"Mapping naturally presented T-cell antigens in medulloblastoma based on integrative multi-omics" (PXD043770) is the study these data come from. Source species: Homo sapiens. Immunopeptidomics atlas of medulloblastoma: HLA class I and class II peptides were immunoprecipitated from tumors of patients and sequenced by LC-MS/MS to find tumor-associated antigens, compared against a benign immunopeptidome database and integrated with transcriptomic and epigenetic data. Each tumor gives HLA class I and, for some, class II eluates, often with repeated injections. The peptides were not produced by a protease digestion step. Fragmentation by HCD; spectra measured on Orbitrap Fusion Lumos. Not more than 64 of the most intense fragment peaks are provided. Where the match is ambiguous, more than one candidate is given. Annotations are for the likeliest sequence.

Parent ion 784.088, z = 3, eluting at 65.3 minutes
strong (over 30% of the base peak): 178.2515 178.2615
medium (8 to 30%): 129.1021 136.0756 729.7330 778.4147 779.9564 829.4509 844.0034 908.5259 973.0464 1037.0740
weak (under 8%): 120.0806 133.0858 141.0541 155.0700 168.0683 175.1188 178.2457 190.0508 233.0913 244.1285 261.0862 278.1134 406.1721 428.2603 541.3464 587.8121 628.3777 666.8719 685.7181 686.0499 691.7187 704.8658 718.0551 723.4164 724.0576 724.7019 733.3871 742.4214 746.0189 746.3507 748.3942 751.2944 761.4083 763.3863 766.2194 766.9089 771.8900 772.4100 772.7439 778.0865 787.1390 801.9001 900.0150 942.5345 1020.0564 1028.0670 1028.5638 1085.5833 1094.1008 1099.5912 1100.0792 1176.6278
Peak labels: y1 +R 175.12 | y4 +GPV 428.26 | y5 +I 541.35 | y6 +S 628.38 | y7 +N 742.42 | y8 +S 829.45 | y9 +L 942.53 | y11 +YA 1176.63 | y12(2+) +R 666.87 | y13(2+) +L 723.42 | y14(2+) +I 779.96 | y15(2+) +K 844.00 | y16(2+) +E 908.53 | y17(2+) +E 973.05 | y18(2+) +Q 1037.07 | y18(3+) 691.72 | y19(2+) +N 1094.10 | y19(3+) 729.73 | b2 +YN 278.11 | b3 +Q 406.17 | b9(2+) 587.81 | b11(2+) +YA 704.87 | b12(2+) +L 761.41 | y16-NH3(2+) 900.02 | y18-H2O(2+) 1028.07 | y18-NH3(2+) 1028.56 | y19-NH3(2+) 1085.58 | b2-NH3 261.09 | precursor-H2O(3+) 778.09 | precursor-NH3(3+) 778.41 | Imm-Y 136.08
Best candidate: YNQEEKILRYALSNSIGPVR
Match confidence: almost certain, 99%
Monoisotopic mass: 2349.2441 Da | Bonds covered: 16 of 19 | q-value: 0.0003 | From protein: Nidogen-1 (NID1, P14543) | Taxon: Homo sapiens | Observed mass: 2349.242 Da | Residues the ladder does not order: Y10-A11, G17-V19